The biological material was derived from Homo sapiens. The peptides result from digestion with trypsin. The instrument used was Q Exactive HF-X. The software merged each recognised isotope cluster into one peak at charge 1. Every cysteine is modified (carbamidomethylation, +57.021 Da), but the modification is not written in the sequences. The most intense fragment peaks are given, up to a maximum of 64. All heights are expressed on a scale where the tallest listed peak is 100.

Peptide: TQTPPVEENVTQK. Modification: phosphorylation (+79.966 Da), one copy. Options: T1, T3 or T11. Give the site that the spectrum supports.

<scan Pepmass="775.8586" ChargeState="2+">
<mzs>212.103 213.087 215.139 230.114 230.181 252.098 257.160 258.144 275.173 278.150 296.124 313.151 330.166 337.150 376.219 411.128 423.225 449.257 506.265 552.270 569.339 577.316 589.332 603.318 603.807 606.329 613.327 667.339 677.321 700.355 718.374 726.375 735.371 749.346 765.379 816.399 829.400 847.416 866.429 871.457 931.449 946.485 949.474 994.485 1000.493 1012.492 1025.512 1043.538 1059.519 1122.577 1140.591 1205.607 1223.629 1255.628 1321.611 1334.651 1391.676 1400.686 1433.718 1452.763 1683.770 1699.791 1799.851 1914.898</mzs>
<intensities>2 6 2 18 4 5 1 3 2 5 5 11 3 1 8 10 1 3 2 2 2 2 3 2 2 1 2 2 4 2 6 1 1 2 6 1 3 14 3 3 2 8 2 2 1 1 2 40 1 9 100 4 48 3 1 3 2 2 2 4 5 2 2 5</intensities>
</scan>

Site = T3; peptide = TQT[+79.9663]PPVEENVTQK. b2 at 230.114 and y11 at 1321.611: consistent with T3, not with T1. On the basis of y7 at 847.416, y9 at 1043.538 and y10 at 1140.591, the site that fits is T3, not T11.

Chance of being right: 0.99
Marked peaks: 1140.591 y10; 1223.629 y11-H3PO4; 1043.538 y9; 230.114 b2; 847.416 y7; 313.151 b3-H3PO4; 411.128 b3; 1122.577 y10-H2O; 946.485 y8; 376.219 y3; 213.087 b2-NH3; 718.374 y6; 589.332 y5; 829.400 y7-H2O; 258.144 y2-NH3; 212.103 b2-H2O; 275.173 y2; 552.270 internal PPVEE; 1321.611 y11; 735.371 b7-H3PO4; 257.160 y2-H2O; 606.329 b6-H3PO4; 423.225 internal PPVE